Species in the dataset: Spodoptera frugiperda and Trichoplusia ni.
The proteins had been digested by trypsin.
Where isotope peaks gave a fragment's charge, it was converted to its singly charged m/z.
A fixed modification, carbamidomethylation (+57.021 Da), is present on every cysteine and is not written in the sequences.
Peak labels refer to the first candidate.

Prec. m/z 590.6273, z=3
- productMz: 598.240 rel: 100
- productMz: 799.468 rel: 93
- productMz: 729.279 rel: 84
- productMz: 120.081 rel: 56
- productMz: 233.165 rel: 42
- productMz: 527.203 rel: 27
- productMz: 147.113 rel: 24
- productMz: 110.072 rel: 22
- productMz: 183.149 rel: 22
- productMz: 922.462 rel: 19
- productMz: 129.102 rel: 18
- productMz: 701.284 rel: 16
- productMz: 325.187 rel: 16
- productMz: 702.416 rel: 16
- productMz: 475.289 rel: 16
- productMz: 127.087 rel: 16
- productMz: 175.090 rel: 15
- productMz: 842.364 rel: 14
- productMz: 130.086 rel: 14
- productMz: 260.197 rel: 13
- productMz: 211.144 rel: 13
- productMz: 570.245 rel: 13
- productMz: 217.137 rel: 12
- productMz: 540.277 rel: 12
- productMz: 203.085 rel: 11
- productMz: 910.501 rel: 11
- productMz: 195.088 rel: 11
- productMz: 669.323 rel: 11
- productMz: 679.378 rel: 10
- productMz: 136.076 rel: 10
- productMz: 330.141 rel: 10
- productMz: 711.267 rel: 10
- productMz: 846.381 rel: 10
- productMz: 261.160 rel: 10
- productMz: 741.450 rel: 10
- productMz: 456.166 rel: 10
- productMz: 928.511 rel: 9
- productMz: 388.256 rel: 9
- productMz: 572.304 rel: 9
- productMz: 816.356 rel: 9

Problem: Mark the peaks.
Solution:
y1 147.113
y2 260.197
y3 388.256
y4 475.289
y6 702.416
y7 799.468
y8 928.511
b2 195.088
b4 456.166
b5 527.203
b6 598.240
b7 729.279
b8 842.364
y1-H2O 129.102
y1-NH3 130.086
y5-NH3 572.304
y8-H2O 910.501
b7-H2O 711.267
a6 570.245
a7 701.284
AM-CO internal 175.090
PL-CO internal 183.149
AM internal 203.085
PL internal 211.144
PLN internal 325.187
NSQ internal 330.141
PLNSQ internal 540.277
immonium H 110.072

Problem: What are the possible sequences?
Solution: HGTCAAMIEPLNSQLK, confident

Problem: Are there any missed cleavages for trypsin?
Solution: None present.